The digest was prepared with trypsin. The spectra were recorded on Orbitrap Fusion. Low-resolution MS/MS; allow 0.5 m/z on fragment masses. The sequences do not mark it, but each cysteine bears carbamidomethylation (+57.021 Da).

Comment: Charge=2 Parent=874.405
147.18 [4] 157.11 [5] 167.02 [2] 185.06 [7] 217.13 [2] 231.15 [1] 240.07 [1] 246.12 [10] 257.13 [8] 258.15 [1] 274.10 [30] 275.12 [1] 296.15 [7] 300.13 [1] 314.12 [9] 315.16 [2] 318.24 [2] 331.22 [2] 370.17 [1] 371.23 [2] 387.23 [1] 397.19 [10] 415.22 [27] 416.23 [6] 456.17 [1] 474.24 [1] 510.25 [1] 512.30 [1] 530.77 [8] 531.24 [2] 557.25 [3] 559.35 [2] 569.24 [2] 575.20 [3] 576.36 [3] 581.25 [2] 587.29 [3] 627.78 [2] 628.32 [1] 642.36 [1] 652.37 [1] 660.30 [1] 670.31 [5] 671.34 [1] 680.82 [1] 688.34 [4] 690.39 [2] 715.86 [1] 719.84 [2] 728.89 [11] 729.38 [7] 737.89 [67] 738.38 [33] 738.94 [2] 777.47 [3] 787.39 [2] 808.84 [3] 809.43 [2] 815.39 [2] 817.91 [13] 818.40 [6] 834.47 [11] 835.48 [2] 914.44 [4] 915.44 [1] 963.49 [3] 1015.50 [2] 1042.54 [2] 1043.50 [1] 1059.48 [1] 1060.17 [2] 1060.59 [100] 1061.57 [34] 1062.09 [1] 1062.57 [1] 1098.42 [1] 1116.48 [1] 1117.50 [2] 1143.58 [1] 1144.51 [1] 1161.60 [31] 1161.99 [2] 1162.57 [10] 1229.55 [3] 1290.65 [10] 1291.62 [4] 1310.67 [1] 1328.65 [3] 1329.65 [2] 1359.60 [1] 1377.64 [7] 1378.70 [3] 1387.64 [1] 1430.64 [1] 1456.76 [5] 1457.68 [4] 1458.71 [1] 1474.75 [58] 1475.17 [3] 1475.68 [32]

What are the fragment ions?
147.18 y1 | 576.36 y5 | 690.39 y6 | 777.47 y7 | 834.47 y8 | 963.49 y9 | 1060.59 y10 | 530.77 y10^2+ | 1161.60 y11 | 1290.65 y12 | 1377.64 y13 | 1474.75 y14 | 737.89 y14^2+ | 817.91 y15^2+ | 274.10 b2 | 587.29 b5 | 688.34 b6 | 914.44 b8 | 1042.54 y10-H2O | 1456.76 y14-H2O | 728.89 y14-H2O^2+ | 808.84 y15-H2O^2+ | 257.13 b2-NH3 | 569.24 b5-H2O | 670.31 b6-H2O | 246.12 a2 or y2 | 671.34 b6-H2O isotope | 835.48 y8 isotope | 915.44 b8 isotope | 1061.57 y10 isotope | 1291.62 y12 isotope | 1378.70 y13 isotope

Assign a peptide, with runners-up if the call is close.
ICPSETPEGSNCGLVK
How sure: 0.99

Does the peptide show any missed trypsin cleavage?
None present.

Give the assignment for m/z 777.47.
mz=777.47; ion=y7; description=the last 7 residues (SNCGLVK), charge 1+

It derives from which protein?
DNA-directed RNA polymerase subunit beta (Nmar_0347, A9A459), residues 453 to 468.